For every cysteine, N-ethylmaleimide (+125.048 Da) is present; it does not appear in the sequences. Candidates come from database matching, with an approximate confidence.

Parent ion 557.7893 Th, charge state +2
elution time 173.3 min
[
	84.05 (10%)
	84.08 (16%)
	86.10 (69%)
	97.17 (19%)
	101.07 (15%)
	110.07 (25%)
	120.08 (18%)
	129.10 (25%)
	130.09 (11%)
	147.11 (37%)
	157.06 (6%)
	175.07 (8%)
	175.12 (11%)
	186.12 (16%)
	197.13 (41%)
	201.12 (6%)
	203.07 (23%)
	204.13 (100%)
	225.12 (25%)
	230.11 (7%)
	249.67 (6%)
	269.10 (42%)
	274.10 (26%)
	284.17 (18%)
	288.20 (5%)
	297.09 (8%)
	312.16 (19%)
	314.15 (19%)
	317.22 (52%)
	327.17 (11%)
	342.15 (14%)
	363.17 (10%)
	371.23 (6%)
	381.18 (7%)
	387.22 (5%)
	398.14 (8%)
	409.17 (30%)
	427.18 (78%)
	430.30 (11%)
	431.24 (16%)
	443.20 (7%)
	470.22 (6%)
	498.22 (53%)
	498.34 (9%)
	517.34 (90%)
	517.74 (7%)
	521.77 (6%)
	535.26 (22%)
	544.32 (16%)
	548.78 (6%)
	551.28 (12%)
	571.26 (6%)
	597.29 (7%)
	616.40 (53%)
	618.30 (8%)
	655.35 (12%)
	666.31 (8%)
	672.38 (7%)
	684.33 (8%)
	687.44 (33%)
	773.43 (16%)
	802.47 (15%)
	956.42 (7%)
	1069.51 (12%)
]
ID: CLTQLFHK
Estimated confidence: 0.99
Alternative assignments: nothing close
Monoisotopic mass: 1113.5641 Da | Precursor error: -0.0 ppm | Matched intensity: 29% | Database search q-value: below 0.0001 | Residues whose order the peaks leave open: C1-L2
Fragment matches:
[
	84.05 (10%) [imm(Q-NH3)]
	84.08 (16%) [imm(K-NH3)]
	86.10 (69%) [imm(L/I)]
	97.17 (19%) [unassigned]
	101.07 (15%) [imm(Q)]
	110.07 (25%) [imm(H)]
	120.08 (18%) [imm(F)]
	129.10 (25%) [y1-H2O]
	130.09 (11%) [y1-NH3]
	147.11 (37%) [y1]
	157.06 (6%) [unassigned]
	175.07 (8%) [unassigned]
	175.12 (11%) [unassigned]
	186.12 (16%) [unassigned]
	197.13 (41%) [unassigned]
	201.12 (6%) [unassigned]
	203.07 (23%) [unassigned]
	204.13 (100%) [unassigned]
	225.12 (25%) [unassigned]
	230.11 (7%) [unassigned]
	249.67 (6%) [unassigned]
	269.10 (42%) [unassigned]
	274.10 (26%) [unassigned]
	284.17 (18%) [y2]
	288.20 (5%) [unassigned]
	297.09 (8%) [unassigned]
	312.16 (19%) [unassigned]
	314.15 (19%) [a2]
	317.22 (52%) [unassigned]
	327.17 (11%) [unassigned]
	342.15 (14%) [b2]
	363.17 (10%) [unassigned]
	371.23 (6%) [unassigned]
	381.18 (7%) [unassigned]
	387.22 (5%) [y6 2+]
	398.14 (8%) [unassigned]
	409.17 (30%) [unassigned]
	427.18 (78%) [unassigned]
	430.30 (11%) [unassigned]
	431.24 (16%) [y3]
	443.20 (7%) [b3]
	470.22 (6%) [unassigned]
	498.22 (53%) [unassigned]
	498.34 (9%) [unassigned]
	517.34 (90%) [unassigned]
	517.74 (7%) [unassigned]
	521.77 (6%) [unassigned]
	535.26 (22%) [unassigned]
	544.32 (16%) [y4]
	548.78 (6%) [parent-H2O 2+]
	551.28 (12%) [unassigned]
	571.26 (6%) [b4]
	597.29 (7%) [unassigned]
	616.40 (53%) [unassigned]
	618.30 (8%) [unassigned]
	655.35 (12%) [y5-NH3]
	666.31 (8%) [unassigned]
	672.38 (7%) [y5]
	684.33 (8%) [b5]
	687.44 (33%) [unassigned]
	773.43 (16%) [y6]
	802.47 (15%) [unassigned]
	956.42 (7%) [unassigned]
	1069.51 (12%) [unassigned]
]

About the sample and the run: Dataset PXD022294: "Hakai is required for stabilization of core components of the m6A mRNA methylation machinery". Origin (species): Drosophila melanogaster. Sample details: strain: S2R+; material: cells; genotype: control knockdown (lacZ dsRNA). The peptides come from proteins digested with trypsin. Mass spectrometer: Q Exactive Plus. Fragmentation method: HCD.